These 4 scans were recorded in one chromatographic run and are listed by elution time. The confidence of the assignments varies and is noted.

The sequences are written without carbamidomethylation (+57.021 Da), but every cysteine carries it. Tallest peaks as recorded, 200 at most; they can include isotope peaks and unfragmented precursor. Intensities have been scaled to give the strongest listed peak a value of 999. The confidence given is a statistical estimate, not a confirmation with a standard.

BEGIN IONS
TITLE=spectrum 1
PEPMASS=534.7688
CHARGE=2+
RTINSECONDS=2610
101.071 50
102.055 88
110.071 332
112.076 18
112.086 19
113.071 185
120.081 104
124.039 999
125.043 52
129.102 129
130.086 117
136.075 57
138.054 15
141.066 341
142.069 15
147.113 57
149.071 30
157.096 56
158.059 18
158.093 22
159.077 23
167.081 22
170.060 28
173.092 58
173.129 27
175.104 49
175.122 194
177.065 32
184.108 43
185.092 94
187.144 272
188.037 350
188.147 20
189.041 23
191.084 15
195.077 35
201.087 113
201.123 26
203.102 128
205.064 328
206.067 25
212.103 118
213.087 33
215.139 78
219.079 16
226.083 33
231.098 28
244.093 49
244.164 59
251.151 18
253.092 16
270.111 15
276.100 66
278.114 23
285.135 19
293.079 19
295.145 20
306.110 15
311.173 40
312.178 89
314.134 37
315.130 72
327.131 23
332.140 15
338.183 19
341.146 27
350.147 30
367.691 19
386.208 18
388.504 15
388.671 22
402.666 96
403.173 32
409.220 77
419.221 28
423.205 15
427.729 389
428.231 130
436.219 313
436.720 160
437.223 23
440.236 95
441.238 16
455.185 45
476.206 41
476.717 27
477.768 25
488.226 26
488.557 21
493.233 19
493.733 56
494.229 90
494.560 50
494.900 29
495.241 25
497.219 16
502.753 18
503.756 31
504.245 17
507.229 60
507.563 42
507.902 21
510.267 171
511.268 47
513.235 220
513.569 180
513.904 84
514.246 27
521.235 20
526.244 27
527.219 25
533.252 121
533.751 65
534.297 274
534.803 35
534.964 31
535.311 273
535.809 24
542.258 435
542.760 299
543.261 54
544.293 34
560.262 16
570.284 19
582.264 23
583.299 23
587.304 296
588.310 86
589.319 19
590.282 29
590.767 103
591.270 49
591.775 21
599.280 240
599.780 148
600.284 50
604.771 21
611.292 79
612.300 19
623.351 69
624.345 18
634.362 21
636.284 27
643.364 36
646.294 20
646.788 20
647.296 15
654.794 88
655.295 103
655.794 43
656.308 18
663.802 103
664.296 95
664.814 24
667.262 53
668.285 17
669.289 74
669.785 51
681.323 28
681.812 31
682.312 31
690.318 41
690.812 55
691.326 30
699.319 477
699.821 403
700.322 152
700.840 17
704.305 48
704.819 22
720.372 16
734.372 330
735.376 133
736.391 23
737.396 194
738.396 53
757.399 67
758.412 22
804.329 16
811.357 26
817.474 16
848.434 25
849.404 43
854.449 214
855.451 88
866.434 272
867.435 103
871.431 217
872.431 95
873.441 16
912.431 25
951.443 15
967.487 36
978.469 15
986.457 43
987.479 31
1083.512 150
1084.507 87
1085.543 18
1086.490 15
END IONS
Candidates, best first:
#1 TTENLTAYR (0.90)
PTMs: none; Precursor mass error: -1.6 ppm; Bond coverage: 8 of 8; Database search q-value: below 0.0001; Taxon: Bacteroides intestinalis; Precursor neutral mass: 1067.523 Da
What each peak is:
- 866.434: y7
- 175.122: y1
- 737.396: y6
- 510.267: y4
- 203.102: b2
- 867.435: y7 13C
- 185.092: b2-H2O
- 312.178: y5^2+
- 102.055: imm(E)
- 409.220: y3
- 623.351: y5
- 136.075: imm(Y)
- 738.396: y6 13C
- 175.104: a2
- 511.268: y4 13C
- 849.404: y7-NH3
- 314.134: b3-H2O
- 967.487: y8
- 848.434: y7-H2O
- 158.093: y1-NH3
- 338.183: y2
- 112.086: imm(R-NH3)
- 493.233: y4-NH3
- 720.372: y6-NH3
- 332.140: b3
Apparently also in the isolation window: GM(+15.99)AENPDHFFQHR, 3+, precursor 534.57. Ions: b2 205.064, b3 276.100, y3 440.236, y4 587.304, y5 734.372, y6 871.431, y7 986.457, y8 1083.512

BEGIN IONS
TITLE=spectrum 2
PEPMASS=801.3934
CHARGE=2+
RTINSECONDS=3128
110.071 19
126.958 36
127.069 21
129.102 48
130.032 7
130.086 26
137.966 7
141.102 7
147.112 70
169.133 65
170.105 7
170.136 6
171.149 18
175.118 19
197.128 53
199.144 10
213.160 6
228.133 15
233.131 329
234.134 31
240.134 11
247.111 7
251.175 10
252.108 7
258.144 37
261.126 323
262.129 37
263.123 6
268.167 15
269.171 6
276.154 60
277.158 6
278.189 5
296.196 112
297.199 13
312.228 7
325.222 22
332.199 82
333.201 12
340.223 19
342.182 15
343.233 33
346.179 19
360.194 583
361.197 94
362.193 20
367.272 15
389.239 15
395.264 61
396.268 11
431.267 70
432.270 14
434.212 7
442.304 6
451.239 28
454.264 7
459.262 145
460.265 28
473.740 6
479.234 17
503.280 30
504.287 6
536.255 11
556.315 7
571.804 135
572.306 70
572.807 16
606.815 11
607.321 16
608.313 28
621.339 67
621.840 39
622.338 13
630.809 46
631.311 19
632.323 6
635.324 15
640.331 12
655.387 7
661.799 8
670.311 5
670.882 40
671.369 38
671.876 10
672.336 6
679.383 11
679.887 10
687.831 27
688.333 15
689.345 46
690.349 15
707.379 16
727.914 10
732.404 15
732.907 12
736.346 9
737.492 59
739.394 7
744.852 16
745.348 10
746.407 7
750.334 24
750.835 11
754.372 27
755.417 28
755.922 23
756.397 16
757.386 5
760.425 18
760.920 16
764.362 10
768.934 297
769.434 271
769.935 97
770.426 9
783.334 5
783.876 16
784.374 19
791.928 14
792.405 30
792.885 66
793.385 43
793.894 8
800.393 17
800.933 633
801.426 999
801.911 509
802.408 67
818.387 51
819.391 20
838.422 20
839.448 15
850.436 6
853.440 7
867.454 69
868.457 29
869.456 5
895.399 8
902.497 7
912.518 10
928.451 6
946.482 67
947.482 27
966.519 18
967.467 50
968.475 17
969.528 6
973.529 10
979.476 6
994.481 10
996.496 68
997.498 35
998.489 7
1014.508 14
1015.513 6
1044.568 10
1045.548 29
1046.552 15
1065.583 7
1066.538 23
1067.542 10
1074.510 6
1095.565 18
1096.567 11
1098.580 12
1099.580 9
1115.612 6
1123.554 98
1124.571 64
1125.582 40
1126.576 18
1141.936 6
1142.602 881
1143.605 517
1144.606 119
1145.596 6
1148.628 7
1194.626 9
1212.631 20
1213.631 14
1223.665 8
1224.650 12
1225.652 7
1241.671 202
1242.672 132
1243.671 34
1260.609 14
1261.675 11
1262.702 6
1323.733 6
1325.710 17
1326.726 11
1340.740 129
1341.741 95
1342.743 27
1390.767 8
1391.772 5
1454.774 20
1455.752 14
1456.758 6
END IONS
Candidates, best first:
#1 LNNHGVEMVGTFQR (0.90)
PTMs: none; Precursor mass error: -3.6 ppm; Bond coverage: 10 of 13; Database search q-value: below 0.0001; Taxon: Bacteroides intestinalis; Precursor neutral mass: 1600.772 Da
What each peak is:
- 1123.554: y10
- 792.885: parent-NH3^2+
- 967.467: y8
- 630.809: y11^2+
- 793.385: parent-NH3^2+ 13C
- 608.313: y5
- 451.239: a4
- 687.831: y12^2+
- 1066.538: y9
- 838.422: y7
- 110.071: imm(H)
- 631.311: y11^2+ 13C
- 175.118: y1
- 968.475: y8 13C
- 479.234: b4
- 707.379: y6
- 744.852: y13^2+
- 635.324: b6
- 228.133: b2
- 688.333: y12^2+ 13C
- 1260.609: y11
- 536.255: b5
- 745.348: y13^2+ 13C
- 994.481: b9
- 764.362: b7
- 1067.542: y9 13C
- 736.346: y13-NH3^2+
- 895.399: b8
Apparently also in the isolation window: M(+15.99)IVVPVKEGENIEK, 2+, precursor 800.93. Ions: y1 147.112, b2 261.126, y2 276.154, b3 360.194, y3 389.239, b4 459.262, y4 503.280, b5 556.315, y5 632.323, b6 655.387, y6 689.345, y7 818.387, b8 912.518, y8 946.482, y9 1045.548, b10 1098.580, y10 1142.602, b11 1212.631, y11 1241.671, b12 1325.710, y12 1340.740

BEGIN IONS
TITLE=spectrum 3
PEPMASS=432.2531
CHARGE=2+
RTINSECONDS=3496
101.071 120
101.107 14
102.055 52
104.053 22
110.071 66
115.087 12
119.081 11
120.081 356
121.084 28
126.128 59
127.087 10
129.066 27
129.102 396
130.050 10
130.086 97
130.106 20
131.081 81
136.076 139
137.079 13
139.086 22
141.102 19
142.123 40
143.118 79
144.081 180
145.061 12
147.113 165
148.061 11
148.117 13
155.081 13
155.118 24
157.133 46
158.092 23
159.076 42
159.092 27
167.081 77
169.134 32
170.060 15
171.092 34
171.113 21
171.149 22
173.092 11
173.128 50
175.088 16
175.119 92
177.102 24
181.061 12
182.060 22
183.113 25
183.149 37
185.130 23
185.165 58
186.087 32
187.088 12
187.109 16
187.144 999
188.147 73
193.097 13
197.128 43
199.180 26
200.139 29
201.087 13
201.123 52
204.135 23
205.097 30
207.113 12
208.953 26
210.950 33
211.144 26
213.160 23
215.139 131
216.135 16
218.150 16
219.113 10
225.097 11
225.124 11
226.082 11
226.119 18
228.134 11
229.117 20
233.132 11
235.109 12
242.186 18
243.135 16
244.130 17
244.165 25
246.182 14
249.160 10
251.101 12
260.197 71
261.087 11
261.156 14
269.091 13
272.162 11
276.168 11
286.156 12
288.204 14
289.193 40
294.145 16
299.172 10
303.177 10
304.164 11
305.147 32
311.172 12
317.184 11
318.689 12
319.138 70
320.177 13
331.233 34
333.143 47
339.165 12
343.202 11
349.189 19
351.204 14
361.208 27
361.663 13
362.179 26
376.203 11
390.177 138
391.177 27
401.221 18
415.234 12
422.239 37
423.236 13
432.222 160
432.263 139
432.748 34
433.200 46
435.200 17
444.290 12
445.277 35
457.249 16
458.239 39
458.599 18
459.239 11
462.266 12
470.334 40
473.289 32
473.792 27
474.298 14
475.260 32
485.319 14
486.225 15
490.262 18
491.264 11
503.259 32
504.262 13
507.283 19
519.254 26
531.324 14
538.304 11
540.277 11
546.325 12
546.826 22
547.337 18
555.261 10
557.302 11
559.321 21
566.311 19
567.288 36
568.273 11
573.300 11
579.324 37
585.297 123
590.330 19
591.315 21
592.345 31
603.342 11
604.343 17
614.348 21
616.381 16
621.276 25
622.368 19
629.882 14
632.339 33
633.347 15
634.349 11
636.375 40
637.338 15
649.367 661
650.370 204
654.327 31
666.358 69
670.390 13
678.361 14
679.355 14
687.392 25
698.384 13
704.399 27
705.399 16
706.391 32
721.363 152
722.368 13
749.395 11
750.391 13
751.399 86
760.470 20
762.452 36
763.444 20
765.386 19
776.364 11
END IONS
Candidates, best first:
#1 TIGFNALK (0.99)
PTMs: none; Precursor mass error: +0.5 ppm; Bond coverage: 7 of 7; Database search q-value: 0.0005; Taxon: Bacteroides intestinalis; Precursor neutral mass: 862.492 Da
What each peak is:
- 187.144: a2
- 649.367: y6
- 129.102: y1-H2O
- 120.081: imm(F)
- 650.370: y6 13C
- 147.113: y1
- 432.222: internal IGFN
- 390.177: internal GFNA
- 215.139: b2
- 130.086: y1-NH3
- 143.118: internal IG-CO
- 188.147: a2 13C
- 260.197: y2
- 319.138: internal GFN
- 157.133: internal AL-CO
- 197.128: b2-H2O
- 762.452: y7
- 445.277: y4
- 331.233: y3
- 632.339: y6-NH3
- 186.087: internal NA
- 592.345: y5
- 205.097: internal GF
- 121.084: imm(F) 13C
- 391.177: internal GFNA 13C
- 244.165: a3
- 177.102: internal GF-CO
- 185.130: internal AL
- 158.092: internal NA-CO
- 171.113: internal IG
- 130.106: y1-H2O 13C
- 401.221: b4-H2O
- 242.186: y2-H2O
- 633.347: y6-NH3 13C
- 101.107: imm(K)
- 148.117: y1 13C
- 272.162: b3
- 634.349: y6-NH3 13C2
- 299.172: internal NAL

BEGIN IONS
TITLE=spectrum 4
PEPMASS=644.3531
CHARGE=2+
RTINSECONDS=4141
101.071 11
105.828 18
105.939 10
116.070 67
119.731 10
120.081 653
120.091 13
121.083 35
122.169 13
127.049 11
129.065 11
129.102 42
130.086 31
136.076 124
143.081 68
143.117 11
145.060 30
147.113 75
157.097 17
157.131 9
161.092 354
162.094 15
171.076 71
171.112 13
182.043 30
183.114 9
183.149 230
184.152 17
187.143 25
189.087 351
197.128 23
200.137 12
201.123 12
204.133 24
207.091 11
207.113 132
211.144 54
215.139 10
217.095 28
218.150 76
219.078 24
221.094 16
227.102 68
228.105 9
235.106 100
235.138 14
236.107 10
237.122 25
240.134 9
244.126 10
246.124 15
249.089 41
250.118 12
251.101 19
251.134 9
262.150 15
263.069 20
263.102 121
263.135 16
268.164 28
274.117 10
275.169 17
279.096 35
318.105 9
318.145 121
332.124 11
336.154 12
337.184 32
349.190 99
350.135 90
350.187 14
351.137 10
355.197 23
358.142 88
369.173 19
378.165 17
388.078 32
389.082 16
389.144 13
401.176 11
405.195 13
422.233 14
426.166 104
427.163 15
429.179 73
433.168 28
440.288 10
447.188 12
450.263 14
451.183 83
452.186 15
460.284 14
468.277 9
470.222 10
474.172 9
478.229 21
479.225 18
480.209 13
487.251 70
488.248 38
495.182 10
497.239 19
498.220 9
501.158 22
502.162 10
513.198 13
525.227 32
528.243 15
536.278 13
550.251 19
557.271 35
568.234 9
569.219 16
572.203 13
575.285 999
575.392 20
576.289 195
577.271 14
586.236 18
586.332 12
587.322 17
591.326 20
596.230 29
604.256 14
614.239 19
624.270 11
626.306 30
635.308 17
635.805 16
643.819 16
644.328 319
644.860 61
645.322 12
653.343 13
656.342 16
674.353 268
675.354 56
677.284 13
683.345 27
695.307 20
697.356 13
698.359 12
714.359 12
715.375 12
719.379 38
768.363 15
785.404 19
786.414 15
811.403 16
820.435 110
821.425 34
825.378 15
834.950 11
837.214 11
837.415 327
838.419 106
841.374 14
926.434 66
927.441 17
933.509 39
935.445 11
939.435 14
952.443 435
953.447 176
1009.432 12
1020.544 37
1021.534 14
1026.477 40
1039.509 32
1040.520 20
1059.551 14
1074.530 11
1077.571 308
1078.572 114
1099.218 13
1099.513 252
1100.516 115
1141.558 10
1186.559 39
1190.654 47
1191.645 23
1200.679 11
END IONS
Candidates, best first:
#1 PIGSITQMATIR (0.65)
Precursor neutral mass: 1286.692 Da
What each peak is:
- 1077.571: y10
- 183.149: a2
- 1078.572: y10 13C
- 820.435: y7
- 211.144: b2
- 1190.654: y11
- 933.509: y8
- 719.379: y6
- 1020.544: y9
- 337.184: b4-H2O
- 268.164: b3
- 355.197: b4
- 591.326: y5
- 184.152: a2 13C
- 587.322: y11-NH3^2+
- 811.403: b8-NH3
- 450.263: b5-H2O
- 460.284: y4
- 1059.551: y10-H2O
- 101.071: imm(Q)
- 440.288: a5
- 468.277: b5
Apparently also in the isolation window: TSFDYVPEMAK, 2+, precursor 644.30. Ions: y1 147.113, b2 189.087, y2 218.150, b3 336.154, y3 349.190, b4 451.183, y4 478.229, y5 575.285, y6 674.353, y7 837.415, y8 952.443, y9 1099.513

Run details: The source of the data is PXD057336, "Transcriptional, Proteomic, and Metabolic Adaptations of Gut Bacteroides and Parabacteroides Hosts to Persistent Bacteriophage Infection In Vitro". Proteins were digested with trypsin. Instrument: Orbitrap Exploris 480; fragmentation: HCD.